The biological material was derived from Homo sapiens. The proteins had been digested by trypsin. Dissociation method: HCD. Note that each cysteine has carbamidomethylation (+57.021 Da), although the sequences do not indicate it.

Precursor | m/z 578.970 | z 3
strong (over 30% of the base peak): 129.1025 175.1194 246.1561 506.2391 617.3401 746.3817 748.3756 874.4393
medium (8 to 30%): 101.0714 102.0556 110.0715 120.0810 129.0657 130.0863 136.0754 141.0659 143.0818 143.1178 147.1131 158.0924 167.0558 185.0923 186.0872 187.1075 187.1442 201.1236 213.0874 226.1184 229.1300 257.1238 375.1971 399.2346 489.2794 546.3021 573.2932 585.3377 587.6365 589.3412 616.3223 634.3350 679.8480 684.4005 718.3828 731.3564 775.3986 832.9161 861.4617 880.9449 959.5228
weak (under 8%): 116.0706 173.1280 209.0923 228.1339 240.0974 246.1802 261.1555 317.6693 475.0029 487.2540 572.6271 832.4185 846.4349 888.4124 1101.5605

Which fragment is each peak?
| m/z | ion |
|---|---|
| 175.1194 | y1 +R |
| 246.1561 | y2 +A |
| 375.1971 | y3 +E |
| 506.2391 | y4 +M |
| 634.3350 | y5 +K |
| 317.6693 | y5 2+ |
| 748.3756 | y6 +N |
| 861.4617 | y7 +I |
| 399.2346 | b3 +RIE |
| 546.3021 | b4 +F |
| 617.3401 | b5 +A |
| 746.3817 | b6 +E |
| 874.4393 | b7 +Q |
| 1101.5605 | b9 +IN |
| 158.0924 | y1-NH3 |
| 229.1300 | y2-NH3 |
| 616.3223 | y5-H2O |
| 731.3564 | y6-NH3 |
| 589.3412 | a5 |
| 718.3828 | a6 |
| 573.2932 | parent-NH3 3+ |
| 228.1339 | IN internal |
| 101.0714 | Q immonium |
| 102.0556 | E immonium |
| 120.0810 | F immonium |

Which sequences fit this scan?
RIEFAEQINKMEAR
Confidence in the match: 99%
Lower-ranked matches: n/a